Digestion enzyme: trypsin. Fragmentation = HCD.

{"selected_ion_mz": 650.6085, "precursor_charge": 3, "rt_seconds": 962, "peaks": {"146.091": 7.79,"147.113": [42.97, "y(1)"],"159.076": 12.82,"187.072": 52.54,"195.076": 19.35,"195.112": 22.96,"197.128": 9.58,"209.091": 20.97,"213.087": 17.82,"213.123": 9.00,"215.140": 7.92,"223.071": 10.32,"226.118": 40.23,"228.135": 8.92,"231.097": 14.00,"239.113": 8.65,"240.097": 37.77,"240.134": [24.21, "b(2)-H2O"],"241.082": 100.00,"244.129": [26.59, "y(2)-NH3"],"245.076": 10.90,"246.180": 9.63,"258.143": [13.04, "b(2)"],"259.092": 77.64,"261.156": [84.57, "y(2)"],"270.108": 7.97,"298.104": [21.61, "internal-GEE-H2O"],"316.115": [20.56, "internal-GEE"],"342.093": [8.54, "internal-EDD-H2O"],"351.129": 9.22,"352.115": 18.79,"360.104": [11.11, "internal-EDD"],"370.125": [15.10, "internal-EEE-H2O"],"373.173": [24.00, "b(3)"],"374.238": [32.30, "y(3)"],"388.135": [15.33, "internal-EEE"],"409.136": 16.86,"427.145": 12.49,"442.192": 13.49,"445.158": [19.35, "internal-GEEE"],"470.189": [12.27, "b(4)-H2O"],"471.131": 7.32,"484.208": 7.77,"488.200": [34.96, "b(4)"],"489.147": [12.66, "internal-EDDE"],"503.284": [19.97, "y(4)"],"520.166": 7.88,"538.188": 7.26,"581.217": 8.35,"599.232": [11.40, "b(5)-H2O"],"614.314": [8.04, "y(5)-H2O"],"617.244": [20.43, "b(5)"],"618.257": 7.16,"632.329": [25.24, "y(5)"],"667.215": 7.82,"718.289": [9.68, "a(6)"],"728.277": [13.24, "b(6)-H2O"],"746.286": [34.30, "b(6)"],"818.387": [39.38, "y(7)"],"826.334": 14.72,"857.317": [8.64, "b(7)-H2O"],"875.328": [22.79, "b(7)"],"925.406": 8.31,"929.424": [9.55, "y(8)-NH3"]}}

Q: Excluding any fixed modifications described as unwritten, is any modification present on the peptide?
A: None to report.

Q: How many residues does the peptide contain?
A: A total of 16 residues.

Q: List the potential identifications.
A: KEDDEEEEQGEEEINK (confidence 98%)

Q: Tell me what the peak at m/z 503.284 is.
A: The peak at m/z 503.284 is y(4): the last 4 residues (EINK), charge 1+.

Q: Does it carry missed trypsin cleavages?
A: 1, located after K1.

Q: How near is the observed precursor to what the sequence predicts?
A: Computed m/z 650.6080, giving +0.8 ppm error.